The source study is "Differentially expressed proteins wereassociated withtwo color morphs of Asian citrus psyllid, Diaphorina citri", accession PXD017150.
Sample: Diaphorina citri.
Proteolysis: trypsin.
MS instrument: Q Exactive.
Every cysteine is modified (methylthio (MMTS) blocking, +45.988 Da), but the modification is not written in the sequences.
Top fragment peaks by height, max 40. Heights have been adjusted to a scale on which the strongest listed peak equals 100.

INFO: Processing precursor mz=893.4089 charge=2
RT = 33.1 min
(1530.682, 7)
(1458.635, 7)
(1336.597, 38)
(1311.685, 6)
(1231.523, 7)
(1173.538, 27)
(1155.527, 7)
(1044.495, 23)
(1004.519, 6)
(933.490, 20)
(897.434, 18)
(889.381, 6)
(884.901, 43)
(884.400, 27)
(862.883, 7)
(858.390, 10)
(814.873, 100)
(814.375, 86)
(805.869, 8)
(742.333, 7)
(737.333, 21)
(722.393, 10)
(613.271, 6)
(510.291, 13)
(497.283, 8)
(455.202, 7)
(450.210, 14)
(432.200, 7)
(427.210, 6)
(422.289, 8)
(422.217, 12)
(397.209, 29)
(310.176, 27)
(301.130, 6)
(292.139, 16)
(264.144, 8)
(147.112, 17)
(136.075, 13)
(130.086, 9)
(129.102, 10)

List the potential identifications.
  ASPGHYEFGNSELSYK - 99%

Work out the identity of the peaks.
147.112: y1
310.176: y2
397.209: y3
510.291: y4
897.434: y8
1044.495: y9
1173.538: y10
1336.597: y11
737.333: y12++
1530.682: y13
814.375: y14++
450.210: b5
613.271: b6
889.381: b8
129.102: y1-H2O
130.086: y1-NH3
1155.527: y10-H2O
432.200: b5-H2O
1458.635: b14-H2O
884.400: p-H2O++
884.901: p-NH3++
292.139: internal PGH
301.130: internal HY
455.202: internal PGHY
136.075: immonium Y
814.873: y14++ isotope

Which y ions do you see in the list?
y1, y2, y3, y4, y8, y9, y10, y11, y12, y13 and y14.